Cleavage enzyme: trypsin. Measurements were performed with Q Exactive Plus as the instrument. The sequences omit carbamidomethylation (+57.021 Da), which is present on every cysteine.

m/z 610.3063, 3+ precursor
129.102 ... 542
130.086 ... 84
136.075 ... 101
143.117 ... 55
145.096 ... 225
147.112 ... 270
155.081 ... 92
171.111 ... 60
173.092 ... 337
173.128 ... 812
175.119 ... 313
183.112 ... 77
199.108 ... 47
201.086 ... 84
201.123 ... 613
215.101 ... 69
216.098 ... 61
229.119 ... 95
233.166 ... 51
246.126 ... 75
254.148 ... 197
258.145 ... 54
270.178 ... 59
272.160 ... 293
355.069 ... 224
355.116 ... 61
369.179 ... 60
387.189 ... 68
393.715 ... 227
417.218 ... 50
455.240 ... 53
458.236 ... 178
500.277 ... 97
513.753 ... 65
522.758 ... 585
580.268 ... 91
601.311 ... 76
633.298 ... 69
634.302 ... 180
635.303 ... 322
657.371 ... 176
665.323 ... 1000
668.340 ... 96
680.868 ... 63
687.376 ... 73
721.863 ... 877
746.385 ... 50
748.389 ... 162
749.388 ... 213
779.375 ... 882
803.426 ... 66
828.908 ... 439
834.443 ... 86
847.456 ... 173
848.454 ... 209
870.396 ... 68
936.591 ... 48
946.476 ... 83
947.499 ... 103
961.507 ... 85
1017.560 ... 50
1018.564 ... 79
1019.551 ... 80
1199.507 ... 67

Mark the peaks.
mz,ion
175.119,y1
393.715,y7^2
458.236,y8^2
522.758,y9^2
580.268,y10^2
665.323,y12^2
721.863,y13^2
779.375,y14^2
828.908,y15^2
173.092,b2
272.160,b3
387.189,b4
500.277,b5
668.340,y6-NH3
513.753,y9-H2O^2
1199.507,y11-NH3
155.081,b2-H2O
254.148,b3-H2O
369.179,b4-H2O
145.096,a2
143.117,int(LG-CO)
171.111,int(LG)
173.128,int(TV-CO)
183.112,int(TV-H2O)
199.108,int(TP)
201.123,int(TV)
215.101,int(VD)
229.119,int(DL)

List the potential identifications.
ATVDLLGDEETPARGER (very high)

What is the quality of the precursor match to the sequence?
Referenced to the computed m/z of 610.3060, the error is +0.4 ppm.

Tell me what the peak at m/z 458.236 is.
The ion observed at m/z 458.236 is y8^2. It represents the last 8 residues (ETPARGER), charge 2+.